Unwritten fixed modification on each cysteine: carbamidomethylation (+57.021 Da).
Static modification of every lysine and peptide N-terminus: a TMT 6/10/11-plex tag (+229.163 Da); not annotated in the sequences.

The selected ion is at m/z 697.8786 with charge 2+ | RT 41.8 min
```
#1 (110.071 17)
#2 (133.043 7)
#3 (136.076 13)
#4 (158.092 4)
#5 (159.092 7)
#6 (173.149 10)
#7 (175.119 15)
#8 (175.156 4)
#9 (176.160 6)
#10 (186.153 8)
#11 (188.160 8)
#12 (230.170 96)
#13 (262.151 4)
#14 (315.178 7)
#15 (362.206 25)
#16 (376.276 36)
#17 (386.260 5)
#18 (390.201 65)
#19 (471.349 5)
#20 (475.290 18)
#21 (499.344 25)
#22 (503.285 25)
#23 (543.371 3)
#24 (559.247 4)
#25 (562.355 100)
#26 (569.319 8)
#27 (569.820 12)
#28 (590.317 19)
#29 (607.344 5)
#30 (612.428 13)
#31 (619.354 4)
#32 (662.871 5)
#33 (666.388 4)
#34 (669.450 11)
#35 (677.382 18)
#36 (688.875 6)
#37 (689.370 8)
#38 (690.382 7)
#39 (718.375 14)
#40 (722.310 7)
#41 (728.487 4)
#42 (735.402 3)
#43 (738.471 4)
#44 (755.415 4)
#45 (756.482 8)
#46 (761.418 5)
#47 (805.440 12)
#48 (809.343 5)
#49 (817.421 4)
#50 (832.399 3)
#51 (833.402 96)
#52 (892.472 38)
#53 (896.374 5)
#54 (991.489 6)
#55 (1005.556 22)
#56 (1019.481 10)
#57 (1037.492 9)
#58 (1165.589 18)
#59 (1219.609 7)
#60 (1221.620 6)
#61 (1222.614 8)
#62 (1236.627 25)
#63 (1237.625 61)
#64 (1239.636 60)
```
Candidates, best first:
1. CISQDWK: 99%
Formula: C56[13C]8H101N13[15N]2O17S
Matched intensity: 59%
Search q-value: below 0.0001
Source protein: Low-density lipoprotein receptor-related protein 2 (Lrp2, A2ARV4)
Position in protein: 2713-2719
Taxon: Mus musculus
Fragment annotation:
- 376.28: y1 +K
- 562.36: y2 +W
- 677.38: y3 +D
- 805.44: y4 +Q
- 892.47: y5 +S
- 1005.56: y6 +I
- 390.20: b1 +C
- 503.29: b2 +I
- 590.32: b3 +S
- 718.38: b4 +Q
- 833.40: b5 +D
- 1019.48: b6 +W
- 362.21: a1
- 475.29: a2
- 690.38: a4
- 991.49: a6
- 688.88: parent-H2O++
- 689.37: parent-NH3++
- 133.04: immonium C(cam)
- 159.09: immonium W
- 230.17: whole tag

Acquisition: The sample under study is from Mus musculus. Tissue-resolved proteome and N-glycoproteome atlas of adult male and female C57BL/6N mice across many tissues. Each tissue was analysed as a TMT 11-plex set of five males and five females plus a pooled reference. Recorded for this sample: strain: C57BL/6N; sex: male and female mixed in TMT set. Proteins were cut into peptides with trypsin. Mass spectrometer Orbitrap Exploris 240, fragmentation HCD.